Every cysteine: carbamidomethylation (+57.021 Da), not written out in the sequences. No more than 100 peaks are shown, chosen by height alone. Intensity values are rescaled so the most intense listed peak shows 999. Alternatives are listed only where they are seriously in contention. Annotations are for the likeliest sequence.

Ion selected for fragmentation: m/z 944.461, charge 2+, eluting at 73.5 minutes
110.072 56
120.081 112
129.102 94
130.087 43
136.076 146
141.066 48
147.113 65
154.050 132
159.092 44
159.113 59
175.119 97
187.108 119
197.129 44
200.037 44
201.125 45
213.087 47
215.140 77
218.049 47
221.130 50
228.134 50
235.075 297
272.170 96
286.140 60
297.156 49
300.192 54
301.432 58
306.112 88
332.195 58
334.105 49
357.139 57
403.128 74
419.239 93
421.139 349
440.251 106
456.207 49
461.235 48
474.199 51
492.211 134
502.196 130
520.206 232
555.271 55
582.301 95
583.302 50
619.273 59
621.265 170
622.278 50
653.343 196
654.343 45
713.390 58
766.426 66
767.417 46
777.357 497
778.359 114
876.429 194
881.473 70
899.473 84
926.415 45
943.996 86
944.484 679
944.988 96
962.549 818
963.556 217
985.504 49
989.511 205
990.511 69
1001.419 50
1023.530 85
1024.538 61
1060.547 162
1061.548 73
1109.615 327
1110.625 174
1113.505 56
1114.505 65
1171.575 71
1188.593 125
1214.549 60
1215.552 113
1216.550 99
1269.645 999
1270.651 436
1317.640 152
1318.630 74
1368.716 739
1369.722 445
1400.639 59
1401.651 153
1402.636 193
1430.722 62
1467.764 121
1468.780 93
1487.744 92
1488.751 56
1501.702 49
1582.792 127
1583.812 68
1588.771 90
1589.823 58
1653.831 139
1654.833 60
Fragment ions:
y1: 175.119
y2: 272.170
y3: 419.239
y4: 582.301
y5: 653.343
y6: 766.426
y8: 962.549
y9: 1109.615
y10: 1269.645
y11: 1368.716
y12: 1467.764
y13: 1582.792
y14: 1653.831
b2: 235.075
b3: 306.112
b4: 421.139
b5: 520.206
b6: 619.273
b4-64: 357.139
b4-18: 403.128
b5-64: 456.207
b5-18: 502.196
b11-64: 1171.575
a5: 492.211
int. PV: 197.129
int. ADV: 286.140
int. M(ox)AD: 334.105
int. DVVC: 474.199
F immonium: 120.081
Y immonium: 136.076
y4 13C: 583.302
y5 13C: 654.343
y8 13C: 963.556
y9 13C: 1110.625
y10 13C: 1270.651
y11 13C: 1369.722
y12 13C: 1468.780
y14 13C: 1654.833
First choice: SM(ox)ADVVCFPVIAYFPR [0.99]
PTMs: oxidation on M2
Calculated mass: 1886.9059 Da
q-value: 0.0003
Precursor neutral mass: 1886.907 Da

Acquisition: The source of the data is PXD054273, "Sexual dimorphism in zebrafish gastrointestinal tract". Taxon: Danio rerio. The sample: material: gastrointestinal tract. Proteins were digested with trypsin. Acquisition details: instrument Q Exactive HF, fragmentation HCD.